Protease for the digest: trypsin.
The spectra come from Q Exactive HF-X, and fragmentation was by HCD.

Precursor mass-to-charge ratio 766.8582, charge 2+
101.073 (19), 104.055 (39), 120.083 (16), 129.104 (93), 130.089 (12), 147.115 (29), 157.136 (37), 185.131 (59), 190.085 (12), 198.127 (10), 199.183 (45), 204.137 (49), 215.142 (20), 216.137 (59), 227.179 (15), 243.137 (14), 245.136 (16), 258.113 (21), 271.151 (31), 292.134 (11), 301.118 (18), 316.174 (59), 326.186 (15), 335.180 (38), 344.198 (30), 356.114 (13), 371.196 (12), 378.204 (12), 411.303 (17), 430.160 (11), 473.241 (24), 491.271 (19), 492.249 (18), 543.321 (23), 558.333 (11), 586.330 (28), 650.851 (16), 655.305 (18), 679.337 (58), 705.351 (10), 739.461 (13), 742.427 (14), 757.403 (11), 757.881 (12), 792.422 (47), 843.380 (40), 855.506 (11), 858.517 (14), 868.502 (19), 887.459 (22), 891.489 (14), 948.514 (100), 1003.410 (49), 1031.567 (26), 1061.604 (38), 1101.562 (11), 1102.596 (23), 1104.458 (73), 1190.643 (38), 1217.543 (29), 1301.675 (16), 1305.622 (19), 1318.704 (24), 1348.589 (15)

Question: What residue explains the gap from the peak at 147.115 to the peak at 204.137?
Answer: Spacing 57.022 -> glycine (G), residue mass 57.021.

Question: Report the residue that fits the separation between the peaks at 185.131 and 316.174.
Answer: The observed gap, 131.043, agrees with the residue mass of methionine (M), 131.040.

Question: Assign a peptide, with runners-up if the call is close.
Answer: ALMLTC(cam)GMYNSSGK, confident, 99%

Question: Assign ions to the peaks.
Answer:
m/z 129.104: y1-H2O+
m/z 1104.458: y10+
m/z 185.131: b2+
m/z 316.174: b3+
m/z 1003.410: y9+
m/z 204.137: y2+
m/z 843.380: y8+
m/z 104.055: M immonium
m/z 157.136: a2+
m/z 1217.543: y11+
m/z 147.115: y1+
m/z 492.249: y5+
m/z 1348.589: y12+
m/z 378.204: y4+
m/z 130.089: y1-NH3+
Likely also present: SKQEIGVIGMGVMGK/2 at m/z 767.42, with b2+ 216.137, y3+ 335.180, b3+ 344.198, b4+ 473.241, y5+ 491.271, b5+ 586.330, y7+ 679.337, y8+ 792.422, b8+ 855.506, y9+ 891.489, y10+ 948.514, y11+ 1061.604, y12+ 1190.643, y13+ 1318.704